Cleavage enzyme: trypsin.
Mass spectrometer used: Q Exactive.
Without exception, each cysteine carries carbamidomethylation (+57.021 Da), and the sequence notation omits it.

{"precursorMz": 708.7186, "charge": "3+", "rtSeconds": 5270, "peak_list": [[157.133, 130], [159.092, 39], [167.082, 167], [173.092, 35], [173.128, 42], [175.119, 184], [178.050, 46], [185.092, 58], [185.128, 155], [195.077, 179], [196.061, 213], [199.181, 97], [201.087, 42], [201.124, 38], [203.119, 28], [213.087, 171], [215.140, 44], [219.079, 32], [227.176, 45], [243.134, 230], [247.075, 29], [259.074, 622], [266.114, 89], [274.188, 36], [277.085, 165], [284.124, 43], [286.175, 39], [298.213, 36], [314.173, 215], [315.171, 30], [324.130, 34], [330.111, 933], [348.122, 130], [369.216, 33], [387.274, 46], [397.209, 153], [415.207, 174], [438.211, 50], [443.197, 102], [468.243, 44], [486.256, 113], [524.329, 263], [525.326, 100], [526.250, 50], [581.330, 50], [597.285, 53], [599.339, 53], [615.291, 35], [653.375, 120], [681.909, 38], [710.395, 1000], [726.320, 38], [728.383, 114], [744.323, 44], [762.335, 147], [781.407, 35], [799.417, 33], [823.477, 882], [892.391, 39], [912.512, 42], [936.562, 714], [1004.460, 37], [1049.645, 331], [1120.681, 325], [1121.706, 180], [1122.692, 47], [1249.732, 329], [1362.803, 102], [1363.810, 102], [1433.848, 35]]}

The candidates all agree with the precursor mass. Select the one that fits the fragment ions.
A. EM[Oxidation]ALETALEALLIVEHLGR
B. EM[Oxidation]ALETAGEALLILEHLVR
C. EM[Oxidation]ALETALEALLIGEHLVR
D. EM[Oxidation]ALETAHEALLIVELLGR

Answer: C, EM[Oxidation]ALETALEALLIGEHLVR.

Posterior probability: 0.99
Fragment annotation: internal AL-CO at 157.133, internal TA at 173.092, y1 at 175.119, internal AL at 185.128, internal LL-CO at 199.181, internal EA at 201.087, b2-CH4SO at 213.087, internal LE-CO at 215.140, internal M[Oxidation]A at 219.079, internal LL at 227.176, internal LE at 243.134, b2-H2O at 259.074, y2 at 274.188, b2 at 277.085, b3-CH4SO at 284.124, internal TAL at 286.175, internal ALL at 298.213, internal ALE at 314.173, internal GEH at 324.130, b3-H2O at 330.111, b3 at 348.122, y3 at 387.274, b4-CH4SO at 397.209, b4-H2O at 443.197, y4 at 524.329, y9++ at 525.326, b5-CH4SO at 526.250, y5 at 653.375, y12++ at 681.909, y6 at 710.395, b7-H2O at 744.323, b7 at 762.335, y7 at 823.477, y8 at 936.562, b9 at 1004.460, y9 at 1049.645, y10 at 1120.681, y11 at 1249.732, y12 at 1362.803, y12 isotope at 1363.810, y13 at 1433.848